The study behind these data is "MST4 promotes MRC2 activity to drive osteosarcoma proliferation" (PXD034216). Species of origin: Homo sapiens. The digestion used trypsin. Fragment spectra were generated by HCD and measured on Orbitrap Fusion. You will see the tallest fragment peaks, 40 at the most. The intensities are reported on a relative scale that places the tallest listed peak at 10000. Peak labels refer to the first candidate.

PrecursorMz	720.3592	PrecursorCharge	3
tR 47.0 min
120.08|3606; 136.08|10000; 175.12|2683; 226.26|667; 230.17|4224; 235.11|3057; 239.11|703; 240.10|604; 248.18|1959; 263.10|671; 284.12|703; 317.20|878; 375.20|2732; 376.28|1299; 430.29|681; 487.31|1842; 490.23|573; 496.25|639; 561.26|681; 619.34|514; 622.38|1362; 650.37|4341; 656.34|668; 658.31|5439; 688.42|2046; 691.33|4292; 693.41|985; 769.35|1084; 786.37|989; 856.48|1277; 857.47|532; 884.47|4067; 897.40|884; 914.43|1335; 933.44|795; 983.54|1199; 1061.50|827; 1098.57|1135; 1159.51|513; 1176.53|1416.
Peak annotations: y1 at 175.12, y3 at 375.20, y4 at 490.23, y5 at 561.26, y6 at 658.31, y7 at 786.37, y8 at 914.43, y9 at 1061.50, y10 at 1176.53, b1 at 317.20, b2 at 430.29, b3 at 487.31, b4 at 650.37, b6 at 884.47, b7 at 983.54, b8 at 1098.57, y7-NH3 at 769.35, y8-NH3 at 897.40, y10-NH3 at 1159.51, a4 at 622.38, a6 at 856.48, internal-YA at 235.11, internal-N(deam)F at 263.10, internal-PAD at 284.12, imm(F) at 120.08, imm(Y) at 136.08, tag ion at 230.17
Hits: {"(tmt)-SLGYAYVN(deam)FQQPADAER": "almost certain"}
PTMs: a TMT 6/10/11-plex tag on the N-terminus and deamidation on N8
Chemical formula: C94[13C]4H144N23[15N]O31
Error: +1.1 ppm
Share of listed intensity explained: 79%
Bond coverage: 14 of 16
Precursor neutral mass: 2158.056 Da